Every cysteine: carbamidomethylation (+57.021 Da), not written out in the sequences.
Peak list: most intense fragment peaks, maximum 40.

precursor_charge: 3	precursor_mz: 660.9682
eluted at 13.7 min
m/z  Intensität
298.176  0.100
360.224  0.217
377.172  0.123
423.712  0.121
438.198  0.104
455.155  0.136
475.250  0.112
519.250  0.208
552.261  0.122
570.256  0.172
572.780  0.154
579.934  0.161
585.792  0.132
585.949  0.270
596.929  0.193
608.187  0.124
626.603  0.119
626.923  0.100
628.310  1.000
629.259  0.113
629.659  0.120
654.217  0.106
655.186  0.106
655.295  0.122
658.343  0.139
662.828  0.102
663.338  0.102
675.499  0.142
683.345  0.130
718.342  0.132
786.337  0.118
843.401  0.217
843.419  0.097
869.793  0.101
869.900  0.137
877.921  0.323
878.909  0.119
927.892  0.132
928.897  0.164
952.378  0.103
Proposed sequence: KSQENLGNPS(ph)KNEDNVK
Probability correct: 0.65
Could also be: KS(ph)QENLGNPSKNEDNVK [0.25]
Localization is not certain.
Source protein: Protein FAM234A (FAM234A, Q9H0X4)
Protein positions: 20-36
Protein's organism: Homo sapiens
Measured neutral mass: 1979.883 Da
Peak annotations (best match):
360.22  y3
475.25  y4
718.34  y6
423.71  y7^2
877.92  y16-H3PO4^2
570.26  b5-NH3
683.35  b6-NH3
519.25  b10-H3PO4^2
628.31  precursor-H3PO4^3
655.30  precursor-NH3^3

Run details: The sample derives from Homo sapiens. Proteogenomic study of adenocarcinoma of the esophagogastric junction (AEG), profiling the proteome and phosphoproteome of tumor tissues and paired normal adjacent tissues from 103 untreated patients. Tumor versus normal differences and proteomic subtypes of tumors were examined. Proteins were digested with trypsin. Tandem mass spectra were obtained on autoflex.